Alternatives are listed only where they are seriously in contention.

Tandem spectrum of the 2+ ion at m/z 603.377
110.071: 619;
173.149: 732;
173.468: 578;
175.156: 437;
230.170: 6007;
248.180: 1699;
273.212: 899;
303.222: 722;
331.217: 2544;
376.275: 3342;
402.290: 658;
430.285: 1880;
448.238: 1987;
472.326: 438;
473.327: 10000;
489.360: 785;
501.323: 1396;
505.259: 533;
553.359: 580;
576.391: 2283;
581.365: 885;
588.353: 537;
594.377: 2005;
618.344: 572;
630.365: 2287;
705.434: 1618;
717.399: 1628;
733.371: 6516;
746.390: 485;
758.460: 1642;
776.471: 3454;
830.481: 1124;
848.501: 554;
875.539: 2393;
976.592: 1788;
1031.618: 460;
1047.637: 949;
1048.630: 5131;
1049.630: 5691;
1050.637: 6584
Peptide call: [TMT6plex]-TVAESLK[TMT6plex]
ID confidence: 0.50
Lower-ranked matches: [TMT6plex]-TVAESIK[TMT6plex] (0.50)
Leucine and isoleucine cannot be told apart here.
Matched peaks (first sequence):
230.170	intact tag
303.222	a1+
331.217	b1+
376.275	y1+
402.290	a2+
430.285	b2+
473.327	a3+
489.360	y2+
501.323	b3+
576.391	y3+
594.377	parent-H2O++
630.365	b4+
705.434	y4+
717.399	b5+
758.460	y5-H2O+
776.471	y5+
830.481	b6+
875.539	y6+

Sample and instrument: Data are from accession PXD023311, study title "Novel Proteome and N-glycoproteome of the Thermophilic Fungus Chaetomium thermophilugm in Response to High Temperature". The sample was prepared from Thermochaetoides thermophila. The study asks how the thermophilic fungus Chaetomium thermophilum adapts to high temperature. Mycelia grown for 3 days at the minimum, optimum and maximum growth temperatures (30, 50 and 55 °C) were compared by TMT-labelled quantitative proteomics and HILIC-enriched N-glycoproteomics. Experimental condition: strain: CGMCC 3.17990; material: mycelium; medium: CCM medium; time: 3 days growth; temperature: 30, 50 and 55 °C mixed in one TMT set; fraction: 4. Proteins were digested with trypsin. Acquired on Q Exactive Plus with HCD.